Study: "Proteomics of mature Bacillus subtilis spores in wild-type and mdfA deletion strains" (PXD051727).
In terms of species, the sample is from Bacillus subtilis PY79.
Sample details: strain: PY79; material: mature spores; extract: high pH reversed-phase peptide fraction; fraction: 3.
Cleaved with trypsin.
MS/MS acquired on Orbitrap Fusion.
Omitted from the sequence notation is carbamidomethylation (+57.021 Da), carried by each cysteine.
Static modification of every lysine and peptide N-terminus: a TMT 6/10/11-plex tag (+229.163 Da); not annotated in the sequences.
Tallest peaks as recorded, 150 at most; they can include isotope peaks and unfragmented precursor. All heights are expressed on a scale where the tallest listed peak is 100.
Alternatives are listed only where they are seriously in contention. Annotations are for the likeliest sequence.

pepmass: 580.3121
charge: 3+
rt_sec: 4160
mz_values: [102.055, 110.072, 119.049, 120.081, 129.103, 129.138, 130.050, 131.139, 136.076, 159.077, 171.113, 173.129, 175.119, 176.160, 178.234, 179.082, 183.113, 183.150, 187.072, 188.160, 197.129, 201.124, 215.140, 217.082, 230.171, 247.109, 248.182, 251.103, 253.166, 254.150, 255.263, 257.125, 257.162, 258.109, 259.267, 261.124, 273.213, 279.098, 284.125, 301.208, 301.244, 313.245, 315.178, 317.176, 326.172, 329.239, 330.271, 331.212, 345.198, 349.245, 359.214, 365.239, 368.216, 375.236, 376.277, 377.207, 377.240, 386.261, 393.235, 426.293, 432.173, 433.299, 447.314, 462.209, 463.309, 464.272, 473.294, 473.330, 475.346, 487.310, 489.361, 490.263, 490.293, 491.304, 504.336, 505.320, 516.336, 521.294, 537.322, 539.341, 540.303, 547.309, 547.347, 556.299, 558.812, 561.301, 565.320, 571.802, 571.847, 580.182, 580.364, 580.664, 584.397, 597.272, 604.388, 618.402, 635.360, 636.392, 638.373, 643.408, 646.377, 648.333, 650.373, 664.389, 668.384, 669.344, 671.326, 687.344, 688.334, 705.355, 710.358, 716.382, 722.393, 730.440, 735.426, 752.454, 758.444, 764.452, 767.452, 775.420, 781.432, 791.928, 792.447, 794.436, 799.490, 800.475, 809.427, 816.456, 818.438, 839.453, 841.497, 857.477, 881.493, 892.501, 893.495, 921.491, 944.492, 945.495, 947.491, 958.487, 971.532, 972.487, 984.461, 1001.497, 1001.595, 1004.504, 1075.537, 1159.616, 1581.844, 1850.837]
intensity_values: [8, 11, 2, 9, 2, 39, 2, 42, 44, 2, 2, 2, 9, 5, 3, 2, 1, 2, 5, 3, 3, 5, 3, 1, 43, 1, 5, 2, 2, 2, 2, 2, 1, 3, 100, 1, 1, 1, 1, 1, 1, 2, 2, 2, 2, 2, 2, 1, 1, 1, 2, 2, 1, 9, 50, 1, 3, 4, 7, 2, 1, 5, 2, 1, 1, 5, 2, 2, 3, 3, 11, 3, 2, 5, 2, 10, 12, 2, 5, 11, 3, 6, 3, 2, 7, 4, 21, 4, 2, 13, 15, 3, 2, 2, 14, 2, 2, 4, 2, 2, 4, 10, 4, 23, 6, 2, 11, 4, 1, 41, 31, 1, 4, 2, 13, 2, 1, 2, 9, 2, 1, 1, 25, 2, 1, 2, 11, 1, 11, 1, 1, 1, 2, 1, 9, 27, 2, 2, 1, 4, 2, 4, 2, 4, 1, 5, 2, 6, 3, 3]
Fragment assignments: 230.171 tag ion, 131.139 reporter, 705.355 y7, 129.138 reporter, 921.491 b7, 792.447 b6, 664.389 b4, 565.320 b3, 735.426 b5, 818.438 y8, 648.333 y6, 175.119 y1, 375.236 y3, 120.081 imm(F), 893.495 a7, 102.055 imm(E), 547.309 b3-H2O, 1004.504 y10, 537.322 a3, 464.272 b2, 561.301 y5, 636.392 a4, 646.377 b4-H2O, 687.344 y7-H2O, 377.240 b1, 490.263 y4, 258.109 int(AGE), 764.452 a6, 1075.537 y11, 257.162 y2-NH3, 688.334 y7-NH3, 349.245 a1
Peptide: FSTVAGELGSADTVR
Match probability: 0.99
Close rivals: none found
Calculated monoisotopic mass: 1737.9100 Da
Explained intensity: 40%
Backbone bonds with an ion: 13 of 14
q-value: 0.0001
From protein: Vegetative catalase (katA, P26901)
Taxon: Bacillus subtilis
Order taken from the database: T13-V14